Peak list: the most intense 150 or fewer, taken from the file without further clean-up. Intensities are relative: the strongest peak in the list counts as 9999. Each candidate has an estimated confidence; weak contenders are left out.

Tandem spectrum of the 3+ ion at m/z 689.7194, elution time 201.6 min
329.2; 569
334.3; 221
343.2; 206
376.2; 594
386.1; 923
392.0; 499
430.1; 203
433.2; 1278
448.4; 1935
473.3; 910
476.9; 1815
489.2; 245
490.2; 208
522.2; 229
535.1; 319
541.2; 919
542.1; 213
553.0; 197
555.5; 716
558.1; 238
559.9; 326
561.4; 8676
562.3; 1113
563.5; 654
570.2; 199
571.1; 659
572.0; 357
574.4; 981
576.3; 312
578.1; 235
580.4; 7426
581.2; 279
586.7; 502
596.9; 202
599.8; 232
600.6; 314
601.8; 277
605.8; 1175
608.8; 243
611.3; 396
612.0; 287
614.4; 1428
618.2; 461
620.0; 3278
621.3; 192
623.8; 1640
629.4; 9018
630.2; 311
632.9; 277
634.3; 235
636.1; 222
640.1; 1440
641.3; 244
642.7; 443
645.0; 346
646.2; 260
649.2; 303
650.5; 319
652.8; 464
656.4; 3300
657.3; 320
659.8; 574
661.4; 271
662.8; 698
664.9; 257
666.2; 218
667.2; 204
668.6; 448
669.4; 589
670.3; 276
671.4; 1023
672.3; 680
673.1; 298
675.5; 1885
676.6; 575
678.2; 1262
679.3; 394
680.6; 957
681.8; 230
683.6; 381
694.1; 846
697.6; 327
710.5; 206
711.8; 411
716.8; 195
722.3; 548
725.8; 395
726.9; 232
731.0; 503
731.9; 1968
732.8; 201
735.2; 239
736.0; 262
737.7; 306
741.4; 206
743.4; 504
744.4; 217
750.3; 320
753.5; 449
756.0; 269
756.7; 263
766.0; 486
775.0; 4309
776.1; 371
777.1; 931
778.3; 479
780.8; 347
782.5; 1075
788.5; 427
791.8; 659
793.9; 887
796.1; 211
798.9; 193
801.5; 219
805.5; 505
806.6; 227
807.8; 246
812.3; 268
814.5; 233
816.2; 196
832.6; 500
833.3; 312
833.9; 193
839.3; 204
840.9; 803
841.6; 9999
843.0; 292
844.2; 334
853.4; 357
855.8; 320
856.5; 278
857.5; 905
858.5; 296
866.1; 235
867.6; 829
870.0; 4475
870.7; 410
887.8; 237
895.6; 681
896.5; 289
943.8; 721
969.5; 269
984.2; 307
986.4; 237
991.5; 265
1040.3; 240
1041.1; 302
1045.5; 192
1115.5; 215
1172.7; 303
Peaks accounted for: 329.2 [y2]; 386.1 [y3]; 743.4 [y4]; 857.5 [y5]; 986.4 [y6]; 1115.5 [y7]; 1172.7 [y8]; 343.2 [b1]; 669.4 [b5]; 782.5 [b6]; 895.6 [b7]; 448.4 [b7++]; 476.9 [b8++]; 541.2 [b9++]; 605.8 [b10++]; 841.6 [b12++]; 870.0 [b13++]; 580.4 [b4-H2O]; 581.2 [b4-H2O iso1]; 670.3 [b5 iso1]; 744.4 [y4 iso1]; 858.5 [y5 iso1]; 896.5 [b7 iso1]
Candidate peptides:
1) [+229.1629]-LPASALLGEENK[+229.1629]GFY (0.99)
Modifications: a TMT 6/10/11-plex tag on the N-terminus and a TMT 6/10/11-plex tag on K12; Intensity explained: 30%; Cleavages seen: 10 of 14; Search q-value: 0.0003; Source protein: Long-chain specific acyl-CoA dehydrogenase, mitochondrial (Acadl, P15650); Protein positions: 268-282; Taxon: Rattus norvegicus; Observed mass: 2066.136 Da

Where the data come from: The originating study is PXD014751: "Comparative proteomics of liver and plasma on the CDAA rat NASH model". The sample analysed here came from Rattus norvegicus. Experimental condition: strain: Han Wistar (RjHan:WI); time: 12 weeks on diet; diet: CDAA and CSAA animals mixed in one TMT plex. Proteins were digested with trypsin. Tandem mass spectra were obtained on Orbitrap Fusion Lumos by means of CID fragmentation. MS2 resolution: low (0.5 m/z tolerance).